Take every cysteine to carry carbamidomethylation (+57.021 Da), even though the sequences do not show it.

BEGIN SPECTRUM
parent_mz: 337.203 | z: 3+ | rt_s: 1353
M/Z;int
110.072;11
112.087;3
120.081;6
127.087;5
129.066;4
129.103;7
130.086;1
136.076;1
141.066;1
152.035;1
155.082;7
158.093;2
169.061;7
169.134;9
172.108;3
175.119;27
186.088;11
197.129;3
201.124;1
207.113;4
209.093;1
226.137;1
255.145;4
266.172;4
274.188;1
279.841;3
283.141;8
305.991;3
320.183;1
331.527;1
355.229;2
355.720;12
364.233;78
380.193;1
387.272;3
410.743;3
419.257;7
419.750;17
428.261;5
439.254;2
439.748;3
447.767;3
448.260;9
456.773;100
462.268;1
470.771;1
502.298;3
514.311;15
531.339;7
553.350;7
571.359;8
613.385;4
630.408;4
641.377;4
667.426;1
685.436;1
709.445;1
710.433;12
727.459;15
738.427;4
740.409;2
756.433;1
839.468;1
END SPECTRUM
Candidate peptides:
- PGQPVSLRR (99%)
Formula: C43H76N16O12
Calculated monoisotopic mass: 1008.5829 Da
Explained intensity: 80%
Bonds covered: 6 of 8
Measured neutral mass: 1008.587 Da
Residues whose order the peaks leave open: S6-R8
Ions assigned: 175.119: y1, 531.339: y4, 266.172: y4^2, 630.408: y5, 727.459: y6, 364.233: y6^2, 428.261: y7^2, 456.773: y8^2, 155.082: b2, 283.141: b3, 380.193: b4, 158.093: y1-NH3, 514.311: y4-NH3, 613.385: y5-NH3, 709.445: y6-H2O, 710.433: y6-NH3, 355.229: y6-H2O^2, 355.720: y6-NH3^2, 419.257: y7-H2O^2, 419.750: y7-NH3^2, 447.767: y8-H2O^2, 448.260: y8-NH3^2, 127.087: a2, 255.145: a3, 331.527: prec-NH3^3, 169.134: internal PV-CO, 186.088: internal GQ, 197.129: internal PV, 201.124: internal SL, 553.350: internal PVSLR, 112.087: imm. R-NH3

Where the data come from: Origin (species): Homo sapiens. Fragment ions were generated by HCD.